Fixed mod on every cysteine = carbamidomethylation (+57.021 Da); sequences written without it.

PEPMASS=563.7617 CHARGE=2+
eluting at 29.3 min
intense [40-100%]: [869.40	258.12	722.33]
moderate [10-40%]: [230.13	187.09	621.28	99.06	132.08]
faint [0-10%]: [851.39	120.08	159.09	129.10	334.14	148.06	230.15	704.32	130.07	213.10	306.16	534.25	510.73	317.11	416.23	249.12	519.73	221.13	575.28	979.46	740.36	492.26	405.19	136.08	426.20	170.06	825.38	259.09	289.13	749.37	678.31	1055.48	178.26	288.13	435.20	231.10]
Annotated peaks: 120.08 imm. F, 148.06 y1, 159.09 imm. W, 221.13 internal-FT-CO, 230.13 a2, 231.10 internal-TE, 249.12 internal-FT, 258.12 b2, 259.09 y2-H2O, 405.19 b3, 426.20 y7-H2O²⁺, 435.20 y7²⁺, 492.26 internal-FTSR, 519.73 y8-NH3²⁺, 534.25 y4, 621.28 y5, 704.32 y6-H2O, 722.33 y6, 749.37 b6, 851.39 y7-H2O, 869.40 y7, 979.46 b8, 1055.48 y8
Shortlist:
  AWFTSRTEE - 99%
Mass error: -0.2 ppm
Share of listed intensity explained: 75%
Cleavages seen: 7 of 8
Neutral mass: 1125.509 Da
Order not shown by the fragments: T7-E8

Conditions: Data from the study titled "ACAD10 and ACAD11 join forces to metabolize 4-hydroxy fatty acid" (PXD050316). Species: Homo sapiens. Sample details: material: cell lysate affinity pull-down; extract: anti-HA pull-down. The enzyme used for digestion was Glu-C. Acquisition: HCD on Orbitrap Fusion Lumos.